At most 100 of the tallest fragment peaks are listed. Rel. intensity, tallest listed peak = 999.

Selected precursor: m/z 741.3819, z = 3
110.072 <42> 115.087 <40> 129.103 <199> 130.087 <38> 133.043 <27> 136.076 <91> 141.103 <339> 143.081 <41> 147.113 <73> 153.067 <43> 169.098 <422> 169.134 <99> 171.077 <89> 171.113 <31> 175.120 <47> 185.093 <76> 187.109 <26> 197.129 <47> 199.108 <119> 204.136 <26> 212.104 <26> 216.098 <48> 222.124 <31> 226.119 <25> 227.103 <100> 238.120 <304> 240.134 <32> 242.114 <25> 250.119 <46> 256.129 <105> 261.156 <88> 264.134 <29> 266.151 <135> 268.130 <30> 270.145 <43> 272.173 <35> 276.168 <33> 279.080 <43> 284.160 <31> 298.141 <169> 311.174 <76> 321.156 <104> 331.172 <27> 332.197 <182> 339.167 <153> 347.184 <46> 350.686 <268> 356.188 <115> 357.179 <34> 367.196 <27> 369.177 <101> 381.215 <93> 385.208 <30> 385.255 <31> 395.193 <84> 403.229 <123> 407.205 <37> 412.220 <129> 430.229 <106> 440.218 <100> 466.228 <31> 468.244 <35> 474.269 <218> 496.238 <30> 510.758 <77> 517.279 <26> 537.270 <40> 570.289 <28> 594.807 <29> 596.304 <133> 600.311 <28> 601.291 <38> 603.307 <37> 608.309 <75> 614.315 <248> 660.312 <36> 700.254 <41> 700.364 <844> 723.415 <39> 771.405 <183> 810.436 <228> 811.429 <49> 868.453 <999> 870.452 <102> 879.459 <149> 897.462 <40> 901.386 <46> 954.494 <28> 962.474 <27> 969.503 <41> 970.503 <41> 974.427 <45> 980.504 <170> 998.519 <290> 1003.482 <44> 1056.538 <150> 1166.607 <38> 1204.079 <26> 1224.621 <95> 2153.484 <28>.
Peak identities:
y_1 +K 147.113
y_2 +G 204.136
y_3 +G 261.156
y_4 +A 332.197
y_5 +A 403.229
y_6 +A 474.269
y_7 +E 603.307
y_8 +P 700.364
y_8 2+ 350.686
y_9 +A 771.405
y_10 +P 868.453
y_11 +T 969.503
y_12 +S 1056.538
y_14 +PA 1224.621
b_4 430.229
b_6 +PS 614.315
b_7 2+ +P 356.188
b_8 +V 810.436
b_9 +S 897.462
b_10 +T 998.519
b_12 +PA 1166.607
y_1-H2O 129.103
y_1-NH3 130.087
y_2-NH3 187.109
y_22-NH3 2+ 1003.482
b_3-H2O 311.174
b_4-H2O 412.220
b_6-H2O 596.304
b_7-H2O 2+ 347.184
b_9-H2O 879.459
b_10-H2O 980.504
int AA-CO 115.087
int PA-CO 141.103
int AA 143.081
int PA 169.098
int PV-CO 169.134
int TP-CO 171.113
int PS 185.093
int PV 197.129
int TP 199.108
int PE 227.103
int PAS-H2O 238.120
int PAS 256.129
int PAP 266.151
int TPA 270.145
int SPV 284.160
int APE 298.141
int STPA 357.179
int TPAP 367.196
int APEA 369.177
int PSPV 381.215
int PVST 385.208
int PAPE 395.193
int PEAAA 440.218
int PAPEA 466.228
int PSPVS 468.244
int PAPEAA 537.270
y_11 M+1 970.503
Candidate: KAETPSPVSTPASTPAPEAAAGGK
Match probability: 0.99
Modifications: none | Precursor error: +0.6 ppm | Explained intensity: 81% | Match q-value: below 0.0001 | Protein match: Eukaryotic translation initiation factor 5B (NCU05270, Q7S829) | Position in protein: 195-218 | Order not shown by the fragments: K1-T4, P5-S6, P11-A12

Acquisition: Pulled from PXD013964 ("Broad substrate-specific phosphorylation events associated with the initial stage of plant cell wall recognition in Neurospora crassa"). Biological source: Neurospora crassa. Recorded for this sample: strain: FGSC 2489; genotype: wild type; medium: Vogel's salts, pre-grown on 2% sucrose; treatment: cellobiose; dose: 0.5%; time: 2 minute. Digested with trypsin. Instrument for these spectra: Q Exactive.